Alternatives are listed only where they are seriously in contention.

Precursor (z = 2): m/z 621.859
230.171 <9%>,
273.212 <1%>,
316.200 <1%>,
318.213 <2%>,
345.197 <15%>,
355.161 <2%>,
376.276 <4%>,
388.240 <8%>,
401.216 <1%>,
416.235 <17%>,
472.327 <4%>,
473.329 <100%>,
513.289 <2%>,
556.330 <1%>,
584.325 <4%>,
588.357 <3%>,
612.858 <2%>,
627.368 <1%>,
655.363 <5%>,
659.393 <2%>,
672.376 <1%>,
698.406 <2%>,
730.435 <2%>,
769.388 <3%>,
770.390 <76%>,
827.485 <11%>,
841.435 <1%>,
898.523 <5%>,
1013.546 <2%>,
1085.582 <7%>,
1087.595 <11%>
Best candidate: [TMT6plex]-DAPAADPK[TMT6plex]
Confidence: secure
Mods: a TMT 6/10/11-plex tag on the N-terminus and a TMT 6/10/11-plex tag on K8 | Bonds covered: 7 of 7
Labelled peaks: tag ion at 230.171 | b1 at 345.197 | int(PAAD) at 355.161 | y1 at 376.276 | a2 at 388.240 | b2 at 416.235 | y2 at 473.329 | b3 at 513.289 | a4 at 556.330 | b4 at 584.325 | y3 at 588.357 | prec-H2O²⁺ at 612.858 | a5 at 627.368 | b5 at 655.363 | y4 at 659.393 | y5 at 730.435 | b6 at 770.390 | y6 at 827.485 | y7 at 898.523

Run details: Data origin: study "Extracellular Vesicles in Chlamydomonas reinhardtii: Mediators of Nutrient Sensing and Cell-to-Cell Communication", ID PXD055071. Sampled organism(s): Chlamydomonas reinhardtii. The sample: material: extracellular vesicles from culture medium. Proteins were digested with trypsin. The instrument was Orbitrap Fusion, and the fragmentation method was HCD.